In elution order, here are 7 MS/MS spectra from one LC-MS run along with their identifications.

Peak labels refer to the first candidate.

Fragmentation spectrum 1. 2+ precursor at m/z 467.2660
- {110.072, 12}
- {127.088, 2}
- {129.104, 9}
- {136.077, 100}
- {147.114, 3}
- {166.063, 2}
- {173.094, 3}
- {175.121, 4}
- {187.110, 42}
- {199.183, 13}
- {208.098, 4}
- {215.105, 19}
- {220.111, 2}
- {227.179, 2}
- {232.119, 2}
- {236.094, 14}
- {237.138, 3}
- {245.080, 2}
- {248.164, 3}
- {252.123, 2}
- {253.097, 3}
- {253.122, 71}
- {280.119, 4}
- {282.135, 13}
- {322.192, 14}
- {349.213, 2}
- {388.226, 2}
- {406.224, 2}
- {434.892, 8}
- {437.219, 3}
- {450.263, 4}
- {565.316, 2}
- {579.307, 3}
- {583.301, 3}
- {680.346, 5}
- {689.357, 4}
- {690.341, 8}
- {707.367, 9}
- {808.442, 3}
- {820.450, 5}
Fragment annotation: 129.104 -> y1-H2O; 147.114 -> y1; 199.183 -> a2; 227.179 -> b2; 248.164 -> y2; 349.213 -> y3; 450.263 -> y4; 579.307 -> y5; 689.357 -> y6-H2O; 690.341 -> y6-NH3; 707.367 -> y6; 820.450 -> y7
Possible sequences:
1) LLQETTTK - 90%
Monoisotopic mass: 932.5179 Da
Explained intensity: 16%
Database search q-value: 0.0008

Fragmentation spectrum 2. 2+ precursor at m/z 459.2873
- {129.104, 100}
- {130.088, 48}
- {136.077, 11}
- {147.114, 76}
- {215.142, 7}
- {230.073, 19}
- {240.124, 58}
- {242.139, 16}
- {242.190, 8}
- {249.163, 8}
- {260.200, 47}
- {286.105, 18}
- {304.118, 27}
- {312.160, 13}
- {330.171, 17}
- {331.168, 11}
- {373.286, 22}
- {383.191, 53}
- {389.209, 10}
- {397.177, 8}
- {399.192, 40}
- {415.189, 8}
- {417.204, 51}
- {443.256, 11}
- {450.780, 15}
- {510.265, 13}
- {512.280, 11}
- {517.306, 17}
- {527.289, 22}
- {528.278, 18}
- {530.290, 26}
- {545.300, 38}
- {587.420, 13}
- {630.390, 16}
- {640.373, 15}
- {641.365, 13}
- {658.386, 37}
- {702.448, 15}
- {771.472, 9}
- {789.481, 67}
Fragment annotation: 129.104 -> y1-H2O; 130.088 -> y1-NH3; 147.114 -> y1; 215.142 -> int TI; 242.190 -> y2-H2O; 260.200 -> y2; 286.105 -> int SDT-H2O; 304.118 -> int SDT; 312.160 -> int DTI-H2O; 330.171 -> int DTI; 331.168 -> b3; 373.286 -> y3; 415.189 -> b4-NH3; 417.204 -> int SDTI; 443.256 -> int DTII; 450.780 -> precursor-NH3^2+; 517.306 -> a5; 527.289 -> b5-H2O; 528.278 -> b5-NH3; 545.300 -> b5; 587.420 -> y5; 630.390 -> a6; 640.373 -> b6-H2O; 641.365 -> b6-NH3; 658.386 -> b6; 702.448 -> y6; 771.472 -> b7; 789.481 -> y7
Possible sequences:
1) KSDTIIIK - 99%
Monoisotopic mass: 916.5593 Da
Explained intensity: 74%
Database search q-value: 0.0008

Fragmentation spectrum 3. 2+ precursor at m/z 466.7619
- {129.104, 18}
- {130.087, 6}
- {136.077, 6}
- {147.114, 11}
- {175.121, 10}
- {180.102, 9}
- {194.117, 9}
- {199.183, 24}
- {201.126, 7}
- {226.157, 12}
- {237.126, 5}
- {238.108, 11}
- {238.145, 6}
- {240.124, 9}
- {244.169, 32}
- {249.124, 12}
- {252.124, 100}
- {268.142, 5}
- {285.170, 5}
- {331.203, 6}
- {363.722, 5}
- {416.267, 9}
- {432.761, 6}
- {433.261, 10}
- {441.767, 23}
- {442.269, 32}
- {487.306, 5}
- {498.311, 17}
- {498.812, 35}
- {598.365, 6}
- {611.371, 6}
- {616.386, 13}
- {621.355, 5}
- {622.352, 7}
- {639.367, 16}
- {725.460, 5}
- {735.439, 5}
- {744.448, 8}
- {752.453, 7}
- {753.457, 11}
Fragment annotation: 175.121 -> y1; 363.722 -> y7-H2O^2+; 416.267 -> y4; 598.365 -> y6-H2O; 616.386 -> y6; 744.448 -> y7
Possible sequences:
1) STQSIAGIR - 90%
Monoisotopic mass: 931.5087 Da
Explained intensity: 10%
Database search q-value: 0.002

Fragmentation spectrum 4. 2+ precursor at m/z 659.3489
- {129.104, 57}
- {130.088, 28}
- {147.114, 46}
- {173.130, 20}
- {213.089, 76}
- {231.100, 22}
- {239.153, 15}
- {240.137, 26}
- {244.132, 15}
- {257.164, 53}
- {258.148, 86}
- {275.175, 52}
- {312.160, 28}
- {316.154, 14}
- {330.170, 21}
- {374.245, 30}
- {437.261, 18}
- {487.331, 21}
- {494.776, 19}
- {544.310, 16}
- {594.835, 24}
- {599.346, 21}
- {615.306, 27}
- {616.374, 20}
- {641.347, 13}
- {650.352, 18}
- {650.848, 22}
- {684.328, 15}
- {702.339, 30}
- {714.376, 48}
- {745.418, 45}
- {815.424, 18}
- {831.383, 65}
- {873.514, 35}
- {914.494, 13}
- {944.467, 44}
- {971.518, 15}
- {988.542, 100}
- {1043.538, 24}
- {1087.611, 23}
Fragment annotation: 129.104 -> y1-H2O; 130.088 -> y1-NH3; 147.114 -> y1; 213.089 -> b2-H2O; 231.100 -> b2; 244.132 -> int DK; 257.164 -> y2-H2O; 258.148 -> y2-NH3; 275.175 -> y2; 312.160 -> b3-H2O; 316.154 -> int TVD; 330.170 -> b3; 374.245 -> y3; 437.261 -> y7^2+; 487.331 -> y4; 494.776 -> y8^2+; 544.310 -> y9^2+; 594.835 -> y10^2+; 599.346 -> y5-NH3; 616.374 -> y5; 650.352 -> precursor-H2O^2+; 650.848 -> precursor-NH3^2+; 684.328 -> b6-H2O; 702.339 -> b6; 745.418 -> y6; 831.383 -> b7; 873.514 -> y7; 944.467 -> b8; 971.518 -> y8-NH3; 988.542 -> y8; 1043.538 -> b9; 1087.611 -> y9
Possible sequences:
1) (ac)-STVDKEELVQK - 99%
Monoisotopic mass: 1316.6824 Da
Explained intensity: 86%
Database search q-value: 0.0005

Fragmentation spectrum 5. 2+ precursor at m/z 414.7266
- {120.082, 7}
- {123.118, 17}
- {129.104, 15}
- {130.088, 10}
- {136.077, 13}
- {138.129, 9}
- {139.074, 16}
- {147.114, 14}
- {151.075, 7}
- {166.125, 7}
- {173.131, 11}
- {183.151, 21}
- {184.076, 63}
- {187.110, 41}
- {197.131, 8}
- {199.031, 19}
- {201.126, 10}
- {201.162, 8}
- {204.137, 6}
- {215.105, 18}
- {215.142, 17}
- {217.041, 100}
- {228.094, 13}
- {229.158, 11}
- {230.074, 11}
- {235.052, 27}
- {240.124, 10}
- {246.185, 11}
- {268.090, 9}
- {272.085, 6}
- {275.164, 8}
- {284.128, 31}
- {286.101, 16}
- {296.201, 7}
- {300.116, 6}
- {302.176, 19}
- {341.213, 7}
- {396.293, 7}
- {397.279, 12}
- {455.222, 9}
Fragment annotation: 129.104 -> y1-H2O; 130.088 -> y1-NH3; 147.114 -> y1; 229.158 -> y2-NH3; 246.185 -> y2; 302.176 -> y5^2+
Possible sequences:
1) GAPEIDVK - 90%
Monoisotopic mass: 827.4389 Da
Explained intensity: 12%
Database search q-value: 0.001

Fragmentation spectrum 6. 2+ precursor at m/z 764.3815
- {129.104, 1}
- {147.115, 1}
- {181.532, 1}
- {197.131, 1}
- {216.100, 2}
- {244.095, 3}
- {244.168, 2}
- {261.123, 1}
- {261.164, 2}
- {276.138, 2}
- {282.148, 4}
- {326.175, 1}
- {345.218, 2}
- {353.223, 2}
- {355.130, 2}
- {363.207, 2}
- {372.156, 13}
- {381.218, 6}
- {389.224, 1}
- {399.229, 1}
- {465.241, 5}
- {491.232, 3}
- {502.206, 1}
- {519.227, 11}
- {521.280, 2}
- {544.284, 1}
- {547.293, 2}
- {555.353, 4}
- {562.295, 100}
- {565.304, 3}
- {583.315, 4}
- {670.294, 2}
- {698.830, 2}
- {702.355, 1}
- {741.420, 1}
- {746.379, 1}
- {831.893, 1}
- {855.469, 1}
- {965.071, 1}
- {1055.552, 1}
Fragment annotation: 129.104 -> y1-H2O; 147.115 -> y1; 197.131 -> b2-H2O; 244.168 -> y2; 326.175 -> b3-H2O; 345.218 -> y3; 555.353 -> y5; 741.420 -> y7; 855.469 -> y8; 1055.552 -> y10
Possible sequences:
1) LTEEEANADPITPK - 90%
Monoisotopic mass: 1526.7464 Da
Explained intensity: 9%
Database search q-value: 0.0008

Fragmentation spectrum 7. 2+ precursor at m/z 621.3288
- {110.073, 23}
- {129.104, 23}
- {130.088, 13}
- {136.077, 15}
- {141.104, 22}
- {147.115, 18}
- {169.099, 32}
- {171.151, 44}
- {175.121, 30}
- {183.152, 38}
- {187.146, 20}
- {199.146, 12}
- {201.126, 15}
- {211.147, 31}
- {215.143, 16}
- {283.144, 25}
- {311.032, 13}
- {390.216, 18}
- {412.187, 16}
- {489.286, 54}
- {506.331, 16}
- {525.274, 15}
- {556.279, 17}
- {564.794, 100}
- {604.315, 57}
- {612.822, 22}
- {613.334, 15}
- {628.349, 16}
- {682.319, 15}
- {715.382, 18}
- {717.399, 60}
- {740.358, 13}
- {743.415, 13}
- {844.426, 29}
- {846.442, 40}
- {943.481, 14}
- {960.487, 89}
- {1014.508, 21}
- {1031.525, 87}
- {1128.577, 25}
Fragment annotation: 141.104 -> int PA-CO; 169.099 -> int PA; 175.121 -> y1; 183.152 -> a2; 211.147 -> b2; 283.144 -> int PAN; 390.216 -> y3; 412.187 -> int PANE; 489.286 -> y4; 525.274 -> b5; 556.279 -> y10-NH3^2+; 564.794 -> y10^2+; 604.315 -> y5; 612.822 -> precursor-NH3^2+; 717.399 -> y6; 846.442 -> y7; 960.487 -> y8; 1014.508 -> y9-NH3; 1031.525 -> y9; 1128.577 -> y10
Possible sequences:
1) LPANELDVSQR - 99%
Monoisotopic mass: 1240.6412 Da
Explained intensity: 69%
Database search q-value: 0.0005

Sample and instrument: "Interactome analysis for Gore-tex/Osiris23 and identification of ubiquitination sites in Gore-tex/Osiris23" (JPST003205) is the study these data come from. Sample origin: Drosophila melanogaster. The proteins had been digested by trypsin.